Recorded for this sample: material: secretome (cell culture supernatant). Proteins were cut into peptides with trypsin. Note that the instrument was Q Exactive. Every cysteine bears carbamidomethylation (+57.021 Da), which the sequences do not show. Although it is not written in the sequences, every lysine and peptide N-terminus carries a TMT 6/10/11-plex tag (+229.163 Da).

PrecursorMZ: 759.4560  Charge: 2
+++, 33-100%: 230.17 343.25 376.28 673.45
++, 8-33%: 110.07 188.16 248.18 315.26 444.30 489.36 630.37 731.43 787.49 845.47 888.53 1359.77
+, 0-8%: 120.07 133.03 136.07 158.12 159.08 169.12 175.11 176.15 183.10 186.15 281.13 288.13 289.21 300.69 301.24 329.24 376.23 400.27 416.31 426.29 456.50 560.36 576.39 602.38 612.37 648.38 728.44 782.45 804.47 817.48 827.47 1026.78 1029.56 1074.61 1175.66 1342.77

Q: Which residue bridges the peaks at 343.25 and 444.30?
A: Here the gap is 101.05, a match for threonine (T) with its residue mass of 101.05.

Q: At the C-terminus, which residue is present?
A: Lysine, i.e. K.

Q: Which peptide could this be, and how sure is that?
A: LTWTNPSIK
Probability correct: 99%

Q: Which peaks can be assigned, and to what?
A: 230.17: cleaved tag, 673.45: y4, 376.28: y1, 343.25: b1, 444.30: b2, 315.26: a1, 845.47: b5, 731.43: b4, 787.49: y5, 888.53: y6, 489.36: y2, 602.38: a3, 1074.61: y7, 1175.66: y8, 576.39: y3, 1029.56: b7, 612.37: b3-18, 817.48: a5, 416.31: a2, 288.13: internal TW, 426.29: b2-18

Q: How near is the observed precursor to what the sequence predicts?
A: Using the theoretical m/z of 759.4582, one obtains an error of -2.9 ppm.

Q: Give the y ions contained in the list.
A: y1, y2, y3, y4, y5, y6, y7 and y8.

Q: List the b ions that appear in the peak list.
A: b1, b2, b4, b5 and b7.

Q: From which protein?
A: Interleukin-6 receptor subunit beta (IL6ST, P40189), residues 242 to 250.